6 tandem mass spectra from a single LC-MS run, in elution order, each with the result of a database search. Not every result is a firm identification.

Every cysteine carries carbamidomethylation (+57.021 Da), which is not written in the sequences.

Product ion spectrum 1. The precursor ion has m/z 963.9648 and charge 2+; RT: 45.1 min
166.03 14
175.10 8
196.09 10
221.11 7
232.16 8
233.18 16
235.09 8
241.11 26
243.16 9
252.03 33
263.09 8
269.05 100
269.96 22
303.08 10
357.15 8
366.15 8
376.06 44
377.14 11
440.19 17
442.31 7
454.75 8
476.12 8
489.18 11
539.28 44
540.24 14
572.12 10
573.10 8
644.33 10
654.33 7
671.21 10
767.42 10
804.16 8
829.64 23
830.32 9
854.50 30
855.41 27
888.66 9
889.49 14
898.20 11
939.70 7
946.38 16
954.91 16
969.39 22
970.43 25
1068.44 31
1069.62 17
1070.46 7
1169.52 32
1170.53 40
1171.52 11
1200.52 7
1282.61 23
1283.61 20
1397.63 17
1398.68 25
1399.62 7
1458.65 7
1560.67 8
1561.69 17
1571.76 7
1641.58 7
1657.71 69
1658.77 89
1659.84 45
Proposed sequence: MHPYDLTVDSLDVHAGR at M+1, 0.99
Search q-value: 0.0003; Observed mass: 1925.915 Da (M+1 peak)
Peaks accounted for: 175.10 is y1 | 232.16 is y2 | 303.08 is y3 | 440.19 is y4 | 539.28 is y5 | 654.33 is y6 | 767.42 is y7 | 854.50 is y8 | 969.39 is y9 | 1068.44 is y10 | 1169.52 is y11 | 1282.61 is y12 | 1397.63 is y13 | 1560.67 is y14 | 1657.71 is y15 | 829.64 is y15++ | 898.20 is y16++ | 269.05 is b2 | 366.15 is b3 | 644.33 is b5 | 241.11 is a2 | 830.32 is a7 | 1458.65 is a13 | 540.24 is y5 isotope | 1069.62 is y10 isotope | 1283.61 is y12 isotope

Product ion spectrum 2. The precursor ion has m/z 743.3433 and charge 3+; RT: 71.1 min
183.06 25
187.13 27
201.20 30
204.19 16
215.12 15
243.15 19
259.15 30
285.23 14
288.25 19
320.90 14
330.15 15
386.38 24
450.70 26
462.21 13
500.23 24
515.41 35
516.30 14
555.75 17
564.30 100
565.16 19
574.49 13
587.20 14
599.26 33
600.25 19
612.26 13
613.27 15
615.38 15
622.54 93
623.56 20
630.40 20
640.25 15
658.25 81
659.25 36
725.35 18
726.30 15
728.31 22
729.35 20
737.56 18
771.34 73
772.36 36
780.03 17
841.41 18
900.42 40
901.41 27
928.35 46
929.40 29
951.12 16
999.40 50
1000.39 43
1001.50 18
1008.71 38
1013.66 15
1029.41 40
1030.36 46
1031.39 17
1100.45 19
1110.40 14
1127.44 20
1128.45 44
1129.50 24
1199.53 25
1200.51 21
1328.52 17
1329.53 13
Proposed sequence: M(ox)E(-h2o)LQSALEEAEASLEHEEGK, 0.85
Precursor error: +5.8 ppm; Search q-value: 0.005; Observed mass: 2227.008 Da
Peaks accounted for: 204.19 is y2 | 462.21 is y4 | 599.26 is y5 | 728.31 is y6 | 841.41 is y7 | 928.35 is y8 | 999.40 is y9 | 1128.45 is y10 | 1199.53 is y11 | 1328.52 is y12 | 259.15 is b2 | 500.23 is b4 | 587.20 is b5 | 658.25 is b6 | 771.34 is b7 | 900.42 is b8 | 1029.41 is b9 | 515.41 is b9++ | 1100.45 is b10 | 615.38 is b11++ | 555.75 is y10-H2O++ | 640.25 is b6-H2O | 737.56 is p-H2O+++ | 659.25 is b6 isotope | 772.36 is b7 isotope | 901.41 is b8 isotope | 929.40 is y8 isotope | 1129.50 is y10 isotope | 1200.51 is y11 isotope | 1329.53 is y12 isotope

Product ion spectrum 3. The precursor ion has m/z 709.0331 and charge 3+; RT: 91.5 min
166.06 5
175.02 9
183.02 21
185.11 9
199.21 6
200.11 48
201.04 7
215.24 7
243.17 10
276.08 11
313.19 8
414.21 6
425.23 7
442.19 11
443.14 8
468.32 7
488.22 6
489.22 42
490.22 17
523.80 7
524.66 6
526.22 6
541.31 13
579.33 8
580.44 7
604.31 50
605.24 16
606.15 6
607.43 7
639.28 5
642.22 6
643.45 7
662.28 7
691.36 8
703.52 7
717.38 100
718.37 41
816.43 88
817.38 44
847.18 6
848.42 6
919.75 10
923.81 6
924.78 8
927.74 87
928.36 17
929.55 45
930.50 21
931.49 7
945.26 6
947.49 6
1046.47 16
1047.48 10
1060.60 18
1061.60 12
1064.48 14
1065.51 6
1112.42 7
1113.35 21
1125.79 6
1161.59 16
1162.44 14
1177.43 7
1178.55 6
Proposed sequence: AQIEVTSSFTMLVIDN(deam)VTR, 0.35 or AQIEVTSSFTMLVIDNVTR at M+1, 0.25
Observed mass: 2124.077 Da
Peaks accounted for, taking the likeliest candidate: 175.02 is y1 | 276.08 is y2 | 490.22 is y4 | 605.24 is y5 | 718.37 is y6 | 817.38 is y7 | 930.50 is y8 | 200.11 is b2 | 313.19 is b3 | 442.19 is b4 | 541.31 is b5 | 642.22 is b6 | 816.43 is b8 | 1064.48 is b10 | 183.02 is b2-NH3 | 425.23 is b4-NH3 | 1046.47 is b10-H2O | 523.80 is b10-H2O++ | 414.21 is a4 | 606.15 is y5 isotope | 931.49 is y8 isotope | 1047.48 is b10-H2O isotope | 1065.51 is b10 isotope

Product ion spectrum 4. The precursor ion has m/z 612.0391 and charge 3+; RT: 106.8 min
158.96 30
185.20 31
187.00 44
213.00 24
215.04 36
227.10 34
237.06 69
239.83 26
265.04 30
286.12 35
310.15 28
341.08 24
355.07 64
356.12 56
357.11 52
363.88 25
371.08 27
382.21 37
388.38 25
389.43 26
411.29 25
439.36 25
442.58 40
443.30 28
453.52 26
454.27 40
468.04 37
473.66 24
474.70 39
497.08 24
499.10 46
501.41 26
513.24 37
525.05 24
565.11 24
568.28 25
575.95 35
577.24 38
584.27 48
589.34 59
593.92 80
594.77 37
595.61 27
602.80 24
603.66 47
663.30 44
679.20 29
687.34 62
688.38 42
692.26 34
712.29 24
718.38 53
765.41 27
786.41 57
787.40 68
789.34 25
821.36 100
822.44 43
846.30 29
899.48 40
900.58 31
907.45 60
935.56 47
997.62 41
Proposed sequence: LHLSLQELLVWLQLK at M+1, 0.98
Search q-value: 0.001; Observed mass: 1833.095 Da (M+1 peak)
Peaks accounted for: 388.38 is y3 | 501.41 is y4 | 687.34 is y5 | 786.41 is y6 | 899.48 is y7 | 821.36 is b7 | 411.29 is b7++ | 468.04 is b8++ | 787.40 is b13++ | 371.08 is y3-NH3 | 692.26 is b6 or y11++ | 158.96 is imm W | 822.44 is b7 isotope

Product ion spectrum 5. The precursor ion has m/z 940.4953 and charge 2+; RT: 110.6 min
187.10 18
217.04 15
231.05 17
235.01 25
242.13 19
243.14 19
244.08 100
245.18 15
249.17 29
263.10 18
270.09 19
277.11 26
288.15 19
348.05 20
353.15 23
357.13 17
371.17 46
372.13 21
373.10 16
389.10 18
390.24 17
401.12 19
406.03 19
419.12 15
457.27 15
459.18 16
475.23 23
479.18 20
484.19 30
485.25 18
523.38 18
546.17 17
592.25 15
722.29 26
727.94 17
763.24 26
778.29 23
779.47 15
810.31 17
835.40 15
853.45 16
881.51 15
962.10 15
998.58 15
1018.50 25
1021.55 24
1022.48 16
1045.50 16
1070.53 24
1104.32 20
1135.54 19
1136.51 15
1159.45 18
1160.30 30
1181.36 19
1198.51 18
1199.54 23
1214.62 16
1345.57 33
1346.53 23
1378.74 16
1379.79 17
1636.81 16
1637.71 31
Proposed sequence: (fo)-TGTTLDEIWLHILDPK, 0.90
Precursor error: +1.8 ppm; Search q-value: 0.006; Observed mass: 1878.976 Da
Peaks accounted for: 244.08 is y2 | 722.29 is y6 | 835.40 is y7 | 1021.55 is y8 | 1378.74 is y11 | 187.10 is b2 | 288.15 is b3 | 389.10 is b4 | 1045.50 is b9 | 1636.81 is b14 | 270.09 is b3-H2O | 371.17 is b4-H2O | 484.19 is b5-H2O | 1022.48 is y8 isotope | 1379.79 is y11 isotope

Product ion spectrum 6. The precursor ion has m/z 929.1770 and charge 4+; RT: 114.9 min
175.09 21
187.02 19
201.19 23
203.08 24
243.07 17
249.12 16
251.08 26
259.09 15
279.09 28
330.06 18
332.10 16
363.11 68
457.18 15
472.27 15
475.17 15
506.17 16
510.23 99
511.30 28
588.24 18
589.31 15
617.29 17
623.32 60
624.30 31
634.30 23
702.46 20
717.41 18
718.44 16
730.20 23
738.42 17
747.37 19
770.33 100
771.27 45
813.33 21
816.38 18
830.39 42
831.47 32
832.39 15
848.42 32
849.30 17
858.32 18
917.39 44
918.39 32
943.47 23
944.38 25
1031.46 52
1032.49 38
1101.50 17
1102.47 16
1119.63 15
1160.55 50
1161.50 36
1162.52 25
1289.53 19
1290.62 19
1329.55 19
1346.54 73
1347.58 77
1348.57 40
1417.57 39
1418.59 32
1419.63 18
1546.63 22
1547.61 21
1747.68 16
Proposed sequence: FMLNGALTIGTMDGANVEMAEEAGEENFFIFGMR at M+1, 0.90 or FMLNGALTIGTMDGANVEMAEEAGEEN(deam)FFIFGMR, 0.05
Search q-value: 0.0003; Observed mass: 3712.679 Da (M+1 peak)
Peaks accounted for, taking the likeliest candidate: 175.09 is y1 | 363.11 is y3 | 510.23 is y4 | 623.32 is y5 | 770.33 is y6 | 917.39 is y7 | 1031.46 is y8 | 1160.55 is y9 | 1289.53 is y10 | 1346.54 is y11 | 1417.57 is y12 | 1546.63 is y13 | 279.09 is b2 | 506.17 is b4 | 634.30 is b6 | 747.37 is b7 | 848.42 is b8 | 1119.63 is b11 | 1329.55 is y11-NH3 | 617.29 is b6-NH3 | 830.39 is b8-H2O | 943.47 is b9-H2O | 944.38 is b9-NH3 | 1347.58 is b13-H2O | 251.08 is a2 | 1101.50 is b11-H2O or y19-H2O++ | 511.30 is y4 isotope | 624.30 is y5 isotope | 771.27 is y6 isotope | 849.30 is b8 isotope | 1032.49 is y8 isotope | 1161.50 is y9 isotope | 1290.62 is y10 isotope | 1348.57 is b13-H2O isotope | 1418.59 is y12 isotope | 1547.61 is y13 isotope

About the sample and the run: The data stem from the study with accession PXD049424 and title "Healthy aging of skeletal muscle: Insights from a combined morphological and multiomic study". The sample was taken from Homo sapiens. Conditions of this sample: material: skeletal muscle biopsy; clinical group: healthy (no neuromuscular disorder); extract: whole tissue protein lysate, tryptic digest. Peptides were generated by digestion with trypsin. Spectra were acquired by HCD fragmentation; the instrument was Orbitrap Fusion Lumos. Fragment tolerance: 0.5 m/z.